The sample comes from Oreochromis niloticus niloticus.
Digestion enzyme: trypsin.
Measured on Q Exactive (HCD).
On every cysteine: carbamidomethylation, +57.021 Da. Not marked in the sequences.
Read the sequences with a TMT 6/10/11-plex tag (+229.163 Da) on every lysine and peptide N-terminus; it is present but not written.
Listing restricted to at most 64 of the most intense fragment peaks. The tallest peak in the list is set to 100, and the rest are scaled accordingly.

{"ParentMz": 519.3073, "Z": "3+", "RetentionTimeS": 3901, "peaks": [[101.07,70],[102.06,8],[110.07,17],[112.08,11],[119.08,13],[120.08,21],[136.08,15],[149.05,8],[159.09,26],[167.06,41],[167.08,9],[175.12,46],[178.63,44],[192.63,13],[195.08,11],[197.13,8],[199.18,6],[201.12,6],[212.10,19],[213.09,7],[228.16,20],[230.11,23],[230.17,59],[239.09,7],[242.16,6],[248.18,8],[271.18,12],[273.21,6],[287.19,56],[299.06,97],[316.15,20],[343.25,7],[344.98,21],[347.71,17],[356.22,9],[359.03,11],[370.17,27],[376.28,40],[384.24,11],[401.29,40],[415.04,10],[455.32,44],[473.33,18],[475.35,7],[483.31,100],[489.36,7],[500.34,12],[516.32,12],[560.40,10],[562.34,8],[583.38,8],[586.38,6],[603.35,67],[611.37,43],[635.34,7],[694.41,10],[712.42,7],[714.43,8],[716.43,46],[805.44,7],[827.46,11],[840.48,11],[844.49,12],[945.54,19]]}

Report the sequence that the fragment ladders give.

The precursor ion (m/z 519.3073, charge 3+) has a neutral mass of 1554.900 Da.

y series, read from the C-terminus, beginning at water plus a proton (19.018):
y1 175.12: +156.10 = R
y3 401.29: +226.17 = tentatively L/I + L/I
y4 516.32: +115.03 = D
y5 603.35: +87.03 = S
y6 716.43: +113.08 = L/I
y7 844.49: +128.06 = Q
y8 945.54: +101.05 = T
Beyond the last y ion, up to the whole peptide (MH+): 610.37 = a stretch of undetermined residues

b ladder (N-terminus first), start = proton (1.007):
b1 287.19: +286.18 = G with the terminal +229.16
b2 384.24: +97.05 = P
b3 483.31: +99.07 = V
b4 611.37: +128.06 = Q
b5 712.42: +101.05 = T
b6 840.48: +128.06 = Q

That gives GPVQTQLSD[gap 226.17]R; these steps do not settle the rest. L = Leu or Ile.

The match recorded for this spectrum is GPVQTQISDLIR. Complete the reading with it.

- LI: calculated 226.168, observed 226.17
The peptide's calculated mass is 1554.893 Da.

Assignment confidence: near certain, 99%
Peak identities:
- 101.07: Q immonium
- 175.12: y1
- 230.17: whole tag
- 271.18: y2-NH3
- 287.19: b1
- 316.15: int(ISD)
- 384.24: b2
- 401.29: y3
- 455.32: a3
- 483.31: b3
- 516.32: y4
- 583.38: a4
- 603.35: y5
- 611.37: b4
- 694.41: b5-H2O
- 712.42: b5
- 716.43: y6
- 827.46: y7-NH3
- 840.48: b6
- 844.49: y7
- 945.54: y8